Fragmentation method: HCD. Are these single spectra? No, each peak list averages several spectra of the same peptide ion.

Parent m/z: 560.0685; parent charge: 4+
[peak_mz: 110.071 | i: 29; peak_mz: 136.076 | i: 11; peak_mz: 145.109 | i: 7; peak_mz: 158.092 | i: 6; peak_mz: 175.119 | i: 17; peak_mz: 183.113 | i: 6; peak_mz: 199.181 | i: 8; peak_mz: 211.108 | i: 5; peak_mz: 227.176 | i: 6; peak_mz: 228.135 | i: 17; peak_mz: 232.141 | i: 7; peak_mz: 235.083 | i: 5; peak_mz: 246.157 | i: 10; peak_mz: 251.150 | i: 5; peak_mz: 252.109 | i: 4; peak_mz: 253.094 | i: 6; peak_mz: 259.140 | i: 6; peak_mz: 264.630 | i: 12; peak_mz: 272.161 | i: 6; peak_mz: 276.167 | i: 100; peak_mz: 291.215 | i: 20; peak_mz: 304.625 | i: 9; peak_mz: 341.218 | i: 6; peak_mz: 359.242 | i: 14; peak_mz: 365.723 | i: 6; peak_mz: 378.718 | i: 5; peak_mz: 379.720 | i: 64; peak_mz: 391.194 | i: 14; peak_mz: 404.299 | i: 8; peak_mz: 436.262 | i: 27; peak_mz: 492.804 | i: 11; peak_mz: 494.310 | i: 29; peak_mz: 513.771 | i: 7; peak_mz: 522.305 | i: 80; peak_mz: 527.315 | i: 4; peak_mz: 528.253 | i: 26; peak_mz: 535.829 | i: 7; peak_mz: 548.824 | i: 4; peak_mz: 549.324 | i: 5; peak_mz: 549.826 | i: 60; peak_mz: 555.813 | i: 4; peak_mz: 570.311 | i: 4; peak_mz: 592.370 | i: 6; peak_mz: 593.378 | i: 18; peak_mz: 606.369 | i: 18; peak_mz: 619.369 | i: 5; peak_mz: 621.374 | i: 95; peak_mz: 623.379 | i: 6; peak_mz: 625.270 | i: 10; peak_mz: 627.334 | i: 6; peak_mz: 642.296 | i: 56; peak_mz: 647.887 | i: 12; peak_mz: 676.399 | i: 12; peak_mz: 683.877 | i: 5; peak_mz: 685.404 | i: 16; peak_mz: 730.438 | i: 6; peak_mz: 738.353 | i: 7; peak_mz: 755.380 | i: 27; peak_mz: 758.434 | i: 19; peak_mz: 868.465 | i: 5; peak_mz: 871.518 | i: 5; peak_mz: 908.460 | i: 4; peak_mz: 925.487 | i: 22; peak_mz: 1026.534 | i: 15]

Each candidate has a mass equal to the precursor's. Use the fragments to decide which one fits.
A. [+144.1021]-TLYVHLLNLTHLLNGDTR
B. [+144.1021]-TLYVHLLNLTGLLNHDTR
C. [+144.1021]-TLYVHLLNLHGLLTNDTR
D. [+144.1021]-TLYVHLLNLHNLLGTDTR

B: [+144.1021]-TLYVHLLNLTGLLNHDTR. Matching the b and y ions to the spectrum gives 20 for A, 26 for B, 19 for C and 19 for D.

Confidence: 0.99
Fragment ions: 276.167 (y2) | 621.374 (b4) | 522.305 (b3) | 379.720 (b5 2+) | 549.826 (b8 2+) | 642.296 (y5) | 110.071 (imm H) | 494.310 (a3) | 755.380 (y6) | 436.262 (b6 2+) | 528.253 (y4) | 925.487 (y8) | 758.434 (b5) | 593.378 (a4) | 606.369 (b9 2+) | 228.135 (internal LN) | 175.119 (y1) | 685.404 (b11 2+) | 1026.534 (y9) | 359.242 (b2) | 391.194 (y3) | 264.630 (y4 2+) | 647.887 (b10-H2O 2+) | 676.399 (b11-H2O 2+) | 492.804 (b7 2+) | 136.076 (imm Y) | 625.270 (y5-NH3) | 246.157 (b1) | 199.181 (internal LL-CO) | 145.109 (cleaved tag) | 513.771 (y9 2+) | 738.353 (y6-NH3) | 730.438 (a5) | 158.092 (y1-NH3) | 259.140 (y2-NH3) | 627.334 (y11 2+) | 253.094 (internal HD) | 272.161 (internal LTG) | 341.218 (internal LLN) | 227.176 (internal LL) | 871.518 (b6) | 868.465 (y7) | 251.150 (internal HL) | 683.877 (y12 2+) | 570.311 (y10 2+) | 252.109 (internal NH) | 555.813 (parent-NH3 4+) | 908.460 (y8-NH3)